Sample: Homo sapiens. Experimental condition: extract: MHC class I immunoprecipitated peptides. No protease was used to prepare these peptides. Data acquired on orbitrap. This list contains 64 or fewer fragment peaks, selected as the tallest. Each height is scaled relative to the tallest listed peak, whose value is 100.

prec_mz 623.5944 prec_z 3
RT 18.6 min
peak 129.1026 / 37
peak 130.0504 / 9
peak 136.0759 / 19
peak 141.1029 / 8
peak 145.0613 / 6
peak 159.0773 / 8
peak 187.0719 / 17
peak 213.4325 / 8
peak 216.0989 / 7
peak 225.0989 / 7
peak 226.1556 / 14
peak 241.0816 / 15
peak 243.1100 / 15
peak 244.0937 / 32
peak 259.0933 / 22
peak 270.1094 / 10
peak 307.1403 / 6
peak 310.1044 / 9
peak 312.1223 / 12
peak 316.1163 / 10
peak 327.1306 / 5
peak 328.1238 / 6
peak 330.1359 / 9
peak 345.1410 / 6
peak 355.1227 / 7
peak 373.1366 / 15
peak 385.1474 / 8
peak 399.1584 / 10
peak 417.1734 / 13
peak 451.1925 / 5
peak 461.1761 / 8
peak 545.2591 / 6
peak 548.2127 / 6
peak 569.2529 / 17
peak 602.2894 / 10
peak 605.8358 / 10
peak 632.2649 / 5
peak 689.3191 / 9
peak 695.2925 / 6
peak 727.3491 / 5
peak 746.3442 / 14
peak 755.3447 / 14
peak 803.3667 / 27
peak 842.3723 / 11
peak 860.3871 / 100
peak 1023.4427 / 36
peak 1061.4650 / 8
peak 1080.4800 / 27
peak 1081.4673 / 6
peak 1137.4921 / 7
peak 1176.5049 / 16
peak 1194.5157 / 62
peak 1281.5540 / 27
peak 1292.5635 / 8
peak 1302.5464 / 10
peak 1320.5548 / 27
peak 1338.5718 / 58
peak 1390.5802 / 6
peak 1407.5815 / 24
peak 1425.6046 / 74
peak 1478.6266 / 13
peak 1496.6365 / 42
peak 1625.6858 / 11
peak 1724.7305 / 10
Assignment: GGEEASGSGGGYGGGSGKSSHS, probability 99%
Formula: C72H109N25O34
Calculated mass: 1867.7569 Da
Precursor mass error: +2.4 ppm
Explained intensity: 77%
Protein: Keratin, type I cytoskeletal 9 (KRT9, P35527)
Taxon: Homo sapiens
Neutral mass: 1867.761 Da
Explained peaks:
imm Y: 136.0759
int SG: 145.0613
int AS: 159.0773
int GE: 187.0719
a3: 216.0989
y2-H2O: 225.0989
int EE-H2O: 241.0816
y2: 243.1100
b3: 244.0937
int EE: 259.0933
int GEE: 316.1163
a4: 345.1410
b4-H2O: 355.1227
b4: 373.1366
y4-H2O: 399.1584
y4: 417.1734
y13²⁺: 569.2529
y6: 602.2894
y15-H2O²⁺: 632.2649
y7: 689.3191
y8: 746.3442
y9: 803.3667
y10-H2O: 842.3723
y10: 860.3871
y11: 1023.4427
y12: 1080.4800
y13: 1137.4921
y14-H2O: 1176.5049
y14: 1194.5157
y15: 1281.5540
y16-H2O: 1320.5548
y16: 1338.5718
y17-H2O: 1407.5815
y17: 1425.6046
y18-H2O: 1478.6266
y18: 1496.6365
y19: 1625.6858